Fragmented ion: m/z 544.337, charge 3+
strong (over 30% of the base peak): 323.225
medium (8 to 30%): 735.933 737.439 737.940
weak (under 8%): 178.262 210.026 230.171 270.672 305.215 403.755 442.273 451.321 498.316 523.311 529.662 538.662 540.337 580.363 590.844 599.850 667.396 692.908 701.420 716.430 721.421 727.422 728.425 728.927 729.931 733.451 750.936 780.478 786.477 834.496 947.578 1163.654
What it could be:
1) RLNRPLTLSEK[+304.2071], 0.98
Mods: a TMTpro tag on K11; Formula: C65[13C]7H128N20[15N]2O20; Theoretical neutral mass: 1629.9851 Da; Intensity explained: 14%; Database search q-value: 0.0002; Protein: Aconitate hydratase, mitochondrial (Aco2, Q99KI0); Protein positions: 58-68; Protein's organism: Mus musculus; Precursor neutral mass: 1629.989 Da; Order not shown by the fragments: R1-R4, P5-T7
Ion assignments:
270.672  b(4)++
305.215  intact tag
451.321  y(1)
523.311  b(4)-NH3
538.662  precursor-NH3+++
540.337  b(4)
580.363  y(2)
590.844  b(10)++
667.396  y(3)
733.451  b(6)-NH3
780.478  y(4)
834.496  b(7)-NH3
947.578  b(8)-NH3
1163.654  b(10)-NH3

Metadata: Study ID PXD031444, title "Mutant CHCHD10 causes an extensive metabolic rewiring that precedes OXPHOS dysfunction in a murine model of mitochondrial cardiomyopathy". The sample was obtained from Mus musculus. Conditions of this sample: material: heart. Digestion was done with trypsin. The peptide ions were fragmented by HCD; the mass spectrometer was Orbitrap Fusion Lumos.